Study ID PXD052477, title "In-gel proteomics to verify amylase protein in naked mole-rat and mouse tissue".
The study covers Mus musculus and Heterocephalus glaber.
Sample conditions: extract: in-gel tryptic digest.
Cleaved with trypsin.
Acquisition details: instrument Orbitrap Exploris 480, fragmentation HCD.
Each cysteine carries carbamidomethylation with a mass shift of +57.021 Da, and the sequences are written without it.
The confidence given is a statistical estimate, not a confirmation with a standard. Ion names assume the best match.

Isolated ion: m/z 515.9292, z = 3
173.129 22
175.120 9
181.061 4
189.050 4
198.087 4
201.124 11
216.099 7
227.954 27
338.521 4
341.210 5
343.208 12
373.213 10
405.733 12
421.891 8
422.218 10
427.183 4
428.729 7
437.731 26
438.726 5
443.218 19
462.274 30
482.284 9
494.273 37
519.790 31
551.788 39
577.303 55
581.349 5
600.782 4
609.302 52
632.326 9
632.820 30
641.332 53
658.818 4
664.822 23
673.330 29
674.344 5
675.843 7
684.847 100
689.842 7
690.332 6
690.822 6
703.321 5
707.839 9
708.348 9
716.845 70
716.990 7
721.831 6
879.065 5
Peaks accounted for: 175.120 (y1 +R); 343.208 (y3 +PA); 373.213 (y6^2 +M[Oxidation]VR); 437.731 (y7^2 +E); 494.273 (y8^2 +L); 551.788 (y9^2 +D); 609.302 (y10^2 +D); 673.330 (y11^2 +Q); 716.845 (y12^2 +S); 201.124 (b2 +LS); 482.284 (y4-17); 581.349 (y5-17); 341.210 (y6-64^2); 405.733 (y7-64^2); 428.729 (y7-18^2); 462.274 (y8-64^2); 519.790 (y9-64^2); 577.303 (y10-64^2); 600.782 (y10-17^2); 641.332 (y11-64^2); 664.822 (y11-17^2); 684.847 (y12-64^2); 707.839 (y12-18^2); 427.183 (b4-17); 173.129 (a2); 198.087 (int(SQ-18)); 216.099 (int(SQ)); 708.348 (y12-18^2 13C)
Sequences that fit:
- LSQDDLEM[Oxidation]VRPAR, 99%
Modified residues: oxidation on M8 | Mass error: +2.6 ppm | Cleavages seen: 9 of 12 | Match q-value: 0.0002 | Measured neutral mass: 1544.766 Da | Residues the ladder does not order: M8-R10, P11-A12